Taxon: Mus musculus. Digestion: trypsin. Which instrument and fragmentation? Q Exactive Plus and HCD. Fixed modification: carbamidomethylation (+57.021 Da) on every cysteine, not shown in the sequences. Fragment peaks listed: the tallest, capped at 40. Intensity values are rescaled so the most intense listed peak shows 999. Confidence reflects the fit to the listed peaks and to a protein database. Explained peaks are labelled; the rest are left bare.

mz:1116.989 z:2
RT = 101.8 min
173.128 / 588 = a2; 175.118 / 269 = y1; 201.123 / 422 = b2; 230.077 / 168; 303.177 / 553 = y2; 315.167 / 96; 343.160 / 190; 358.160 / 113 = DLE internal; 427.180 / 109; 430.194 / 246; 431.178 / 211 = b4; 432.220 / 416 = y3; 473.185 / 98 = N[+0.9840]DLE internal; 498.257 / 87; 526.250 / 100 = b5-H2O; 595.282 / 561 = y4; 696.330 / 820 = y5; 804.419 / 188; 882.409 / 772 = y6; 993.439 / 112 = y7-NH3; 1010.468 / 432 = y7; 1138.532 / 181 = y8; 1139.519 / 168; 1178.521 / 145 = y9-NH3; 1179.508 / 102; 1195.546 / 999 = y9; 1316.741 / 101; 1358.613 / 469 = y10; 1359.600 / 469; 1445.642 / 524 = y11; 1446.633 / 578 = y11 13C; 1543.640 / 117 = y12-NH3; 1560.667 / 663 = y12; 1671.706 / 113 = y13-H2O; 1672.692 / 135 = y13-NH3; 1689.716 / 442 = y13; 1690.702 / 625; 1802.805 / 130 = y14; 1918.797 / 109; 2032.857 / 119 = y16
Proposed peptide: TVN[+0.9840]DLEDSYGQQWTYEQR, probability 75% / TVNDLEDSYGQQWTYEQR isolated at M+1, probability 10% / another sequence or form, probability 15%
Neutral mass: 2231.963 Da